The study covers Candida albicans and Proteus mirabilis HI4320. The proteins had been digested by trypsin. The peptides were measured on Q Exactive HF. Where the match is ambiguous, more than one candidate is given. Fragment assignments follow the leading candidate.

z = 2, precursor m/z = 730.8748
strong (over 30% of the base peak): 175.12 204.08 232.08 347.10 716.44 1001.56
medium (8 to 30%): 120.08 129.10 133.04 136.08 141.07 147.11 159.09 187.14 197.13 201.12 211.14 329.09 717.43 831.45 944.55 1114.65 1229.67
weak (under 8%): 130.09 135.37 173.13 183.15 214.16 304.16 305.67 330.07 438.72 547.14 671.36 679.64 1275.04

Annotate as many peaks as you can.
y1 = 175.12; y2 = 304.16; y6 = 716.44; y7 = 831.45; y8 = 944.55; y9 = 1001.56; y10 = 1114.65; y11 = 1229.67; b2 = 232.08; b3 = 347.10; b3-H2O = 329.09; a1 = 133.04; a2 = 204.08; TV-CO internal = 173.13; TV internal = 201.12

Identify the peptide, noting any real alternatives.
{"C(cam)ADLGLDTVLVER": 0.99}

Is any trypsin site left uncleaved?
It has none.

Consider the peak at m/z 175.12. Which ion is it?
The ion at m/z 175.12 is y1, corresponding to the last residue (R), charge 1+.

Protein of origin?
Dihydrolipoyl dehydrogenase (lpdA, B4F0Y6, Proteus mirabilis), residues 25 to 37.

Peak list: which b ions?
b2 and b3.